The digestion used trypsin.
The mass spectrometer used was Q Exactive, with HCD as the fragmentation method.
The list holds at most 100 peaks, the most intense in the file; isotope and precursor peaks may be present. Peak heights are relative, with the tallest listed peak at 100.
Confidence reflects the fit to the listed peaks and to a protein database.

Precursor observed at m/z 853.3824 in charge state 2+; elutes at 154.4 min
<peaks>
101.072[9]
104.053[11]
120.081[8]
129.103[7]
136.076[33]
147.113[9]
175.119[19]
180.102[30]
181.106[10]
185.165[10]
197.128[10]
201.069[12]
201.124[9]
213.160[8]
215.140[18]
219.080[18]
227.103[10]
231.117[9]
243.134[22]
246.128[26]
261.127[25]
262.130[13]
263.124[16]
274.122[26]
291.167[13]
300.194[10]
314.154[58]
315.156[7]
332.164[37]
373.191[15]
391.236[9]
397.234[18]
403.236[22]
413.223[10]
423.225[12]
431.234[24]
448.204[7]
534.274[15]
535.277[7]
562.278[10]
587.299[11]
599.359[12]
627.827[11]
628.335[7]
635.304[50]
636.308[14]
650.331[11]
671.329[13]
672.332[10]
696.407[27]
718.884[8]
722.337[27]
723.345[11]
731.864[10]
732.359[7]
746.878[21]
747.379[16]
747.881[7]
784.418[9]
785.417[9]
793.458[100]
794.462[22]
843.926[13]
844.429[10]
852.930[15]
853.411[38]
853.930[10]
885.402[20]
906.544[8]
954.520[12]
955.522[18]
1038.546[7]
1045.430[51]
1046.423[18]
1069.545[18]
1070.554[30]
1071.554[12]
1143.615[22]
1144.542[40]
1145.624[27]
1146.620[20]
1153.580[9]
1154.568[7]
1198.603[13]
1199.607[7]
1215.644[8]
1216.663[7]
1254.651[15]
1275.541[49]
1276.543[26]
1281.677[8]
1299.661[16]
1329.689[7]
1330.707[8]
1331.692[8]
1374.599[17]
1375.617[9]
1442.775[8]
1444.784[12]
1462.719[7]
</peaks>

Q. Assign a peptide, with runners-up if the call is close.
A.
- MSLVMVC[Carbamidomethyl]YSPDFEK - 99%

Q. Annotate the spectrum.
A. 147.113 = y1, 423.225 = y3, 635.304 = y5, 722.337 = y6, 885.402 = y7, 1045.430 = y8, 1275.541 = y10, 1374.599 = y11, 219.080 = b2, 332.164 = b3, 431.234 = b4, 562.278 = b5, 129.103 = y1-H2O, 201.069 = b2-H2O, 314.154 = b3-H2O, 413.223 = b4-H2O, 403.236 = a4, 300.194 = internal SLV, 104.053 = imm. M, 120.081 = imm. F, 136.076 = imm. Y, 315.156 = b3-H2O M+1, 636.308 = y5 M+1, 723.345 = y6 M+1, 1276.543 = y10 M+1
Likely also present: C[Carbamidomethyl]LVTVERPALDISAQLPPPVQQK (3+), giving 274.122 = b2, 373.191 = b3, 696.407 = y6, 793.458 = y7, 906.544 = y8, 1254.651 = b11